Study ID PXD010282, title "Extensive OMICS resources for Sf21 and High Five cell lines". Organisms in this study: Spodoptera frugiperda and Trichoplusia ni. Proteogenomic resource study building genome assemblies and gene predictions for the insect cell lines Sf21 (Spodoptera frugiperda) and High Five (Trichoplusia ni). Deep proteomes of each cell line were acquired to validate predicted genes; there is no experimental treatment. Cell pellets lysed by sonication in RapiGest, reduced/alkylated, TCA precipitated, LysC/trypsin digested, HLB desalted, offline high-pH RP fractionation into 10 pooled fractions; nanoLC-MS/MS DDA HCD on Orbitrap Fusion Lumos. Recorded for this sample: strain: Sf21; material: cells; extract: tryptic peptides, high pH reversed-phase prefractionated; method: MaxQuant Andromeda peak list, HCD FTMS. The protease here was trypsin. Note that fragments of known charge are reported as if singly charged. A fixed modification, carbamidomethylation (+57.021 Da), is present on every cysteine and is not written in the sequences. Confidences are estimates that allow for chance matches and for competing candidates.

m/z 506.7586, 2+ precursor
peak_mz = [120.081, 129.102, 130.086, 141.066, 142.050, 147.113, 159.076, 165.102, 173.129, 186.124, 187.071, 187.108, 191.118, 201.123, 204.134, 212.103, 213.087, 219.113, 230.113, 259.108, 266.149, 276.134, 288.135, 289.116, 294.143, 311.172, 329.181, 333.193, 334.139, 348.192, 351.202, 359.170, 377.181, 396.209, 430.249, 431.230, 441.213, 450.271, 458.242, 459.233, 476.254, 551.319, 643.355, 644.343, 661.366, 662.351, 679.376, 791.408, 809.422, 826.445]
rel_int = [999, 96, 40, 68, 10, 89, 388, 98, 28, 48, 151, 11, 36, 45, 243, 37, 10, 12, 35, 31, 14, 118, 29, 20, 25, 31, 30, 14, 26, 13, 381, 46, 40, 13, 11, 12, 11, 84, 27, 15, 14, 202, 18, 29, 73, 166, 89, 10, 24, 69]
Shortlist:
- DAFQTVFGK, 0.99
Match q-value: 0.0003
Annotated peaks: 120.081 (Imm-F), 129.102 (y1-H2O), 130.086 (y1-NH3), 147.113 (y1), 159.076 (a2), 173.129 (int(TV-CO)), 186.124 (y2-H2O), 187.071 (b2), 187.108 (y2-NH3), 191.118 (int(AF-CO)), 201.123 (int(TV)), 204.134 (y2), 212.103 (int(QT-H2O)), 219.113 (int(AF)), 230.113 (int(QT)), 276.134 (int(FQ)), 311.172 (int(QTV-H2O)), 329.181 (int(QTV)), 333.193 (y3-H2O), 334.139 (b3), 348.192 (int(TVF)), 351.202 (y3), 359.170 (int(FQT-H2O)), 377.181 (int(FQT)), 450.271 (y4), 476.254 (int(FQTV)), 551.319 (y5), 661.366 (y6-H2O), 662.351 (y6-NH3), 679.376 (y6), 809.422 (y7-NH3), 826.445 (y7)